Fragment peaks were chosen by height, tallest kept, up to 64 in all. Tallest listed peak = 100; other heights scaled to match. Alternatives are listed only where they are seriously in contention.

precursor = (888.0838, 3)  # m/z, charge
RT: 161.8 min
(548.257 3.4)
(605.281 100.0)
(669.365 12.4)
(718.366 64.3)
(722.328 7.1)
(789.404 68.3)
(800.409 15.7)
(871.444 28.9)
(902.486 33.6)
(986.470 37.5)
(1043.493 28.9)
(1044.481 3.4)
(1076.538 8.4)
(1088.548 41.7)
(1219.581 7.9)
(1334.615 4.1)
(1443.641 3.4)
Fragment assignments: 548.257 = y4; 605.281 = y5 +G; 718.366 = y6 +L; 789.404 = y7 +A; 902.486 = y8 +L; 1088.548 = y10 +GE; 1219.581 = y11 +M; 1334.615 = y12 +D; 669.365 = b6; 800.409 = b7 +M; 871.444 = b8 +A; 986.470 = b9 +D; 1043.493 = b10 +G; 1443.641 = b14; 722.328 = b14++
Best candidate: VQRGDIMADGPSTDMGELALGQNMR (prob. 99%)
Modified residues: none; Calculated mass: 2661.2309 Da; Error: -0.5 ppm; Backbone bonds with an ion: 13 of 24; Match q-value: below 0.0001; Organism: Pseudomonas putida; Order not fixed by the main ion series: V1-I6, P11-T13, G16-E17, Q22-R25

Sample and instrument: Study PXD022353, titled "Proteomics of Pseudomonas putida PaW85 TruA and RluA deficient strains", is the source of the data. Organism of origin: Pseudomonas putida KT2440. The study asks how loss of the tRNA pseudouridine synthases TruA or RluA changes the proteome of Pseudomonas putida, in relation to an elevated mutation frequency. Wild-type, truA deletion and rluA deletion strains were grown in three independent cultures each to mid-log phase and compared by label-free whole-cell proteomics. Conditions of this sample: strain: PaW85 (KT2440 isogenic); material: whole cells; genotype: wild type; medium: M9 glucose + casamino acids; time: mid-log phase. For digestion, trypsin was used. Instrument used: LTQ Orbitrap XL.